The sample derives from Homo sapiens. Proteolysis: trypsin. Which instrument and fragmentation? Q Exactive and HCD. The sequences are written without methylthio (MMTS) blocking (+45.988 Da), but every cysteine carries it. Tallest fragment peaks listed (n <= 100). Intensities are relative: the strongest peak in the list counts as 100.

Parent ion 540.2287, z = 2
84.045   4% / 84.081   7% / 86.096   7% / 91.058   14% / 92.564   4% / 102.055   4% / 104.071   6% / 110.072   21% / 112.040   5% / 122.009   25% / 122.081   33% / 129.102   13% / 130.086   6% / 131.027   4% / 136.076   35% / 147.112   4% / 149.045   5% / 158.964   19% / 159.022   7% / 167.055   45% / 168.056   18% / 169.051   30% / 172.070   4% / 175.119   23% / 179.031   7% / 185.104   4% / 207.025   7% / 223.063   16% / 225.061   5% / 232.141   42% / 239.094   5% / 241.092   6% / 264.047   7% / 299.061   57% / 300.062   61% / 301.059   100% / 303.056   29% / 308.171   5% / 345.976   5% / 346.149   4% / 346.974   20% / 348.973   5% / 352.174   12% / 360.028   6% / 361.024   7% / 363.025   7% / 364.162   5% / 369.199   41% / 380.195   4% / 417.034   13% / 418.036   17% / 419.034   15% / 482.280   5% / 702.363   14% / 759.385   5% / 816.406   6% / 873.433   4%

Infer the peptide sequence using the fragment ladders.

From precursor m/z 540.2287 and charge 2+, the neutral mass comes to 1078.443 Da.

y series, reading in from the C-terminus, initial value water plus a proton (19.018):
y1 175.119: +156.101 = R
y2 232.141: +57.022 = G
y3 369.199: +137.058 = H
y4 482.280: +113.081 = L/I
y6 702.363: +220.083 = maybe G + Y; order not shown
y7 759.385: +57.022 = G
y8 816.406: +57.021 = G
y9 873.433: +57.027 = G
From the last y ion to the whole peptide (MH+): 206.02 = maybe C(+45.99) + G; order not shown

We read the b series from the N-terminus, starting from a proton (1.007):
b2 207.025: +206.018 = maybe C(+45.99) + G; order not shown
b3 264.047: +57.022 = G

So far the sequence reads {206.018}GGG{220.083}LHGR, with masses in place of the unread parts. L is written for L/I.

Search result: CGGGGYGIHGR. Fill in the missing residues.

- C(mmts)G: calculated 206.018, observed 206.018
- YG: calculated 220.085, observed 220.083
Peptide mass: 1078.444 Da (calculated).

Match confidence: confident
Peaks accounted for: 86.10 = imm L/I | 110.07 = imm H | 122.01 = a1 | 136.08 = imm Y | 172.07 = int. GGG | 175.12 = y1 | 179.03 = a2 | 207.03 = b2 | 232.14 = y2 | 264.05 = b3 | 303.06 = b4-H2O | 308.17 = int. GIH | 352.17 = y3-NH3 | 369.20 = y3 | 380.20 = y7^2 | 482.28 = y4 | 702.36 = y6 | 759.39 = y7 | 816.41 = y8 | 873.43 = y9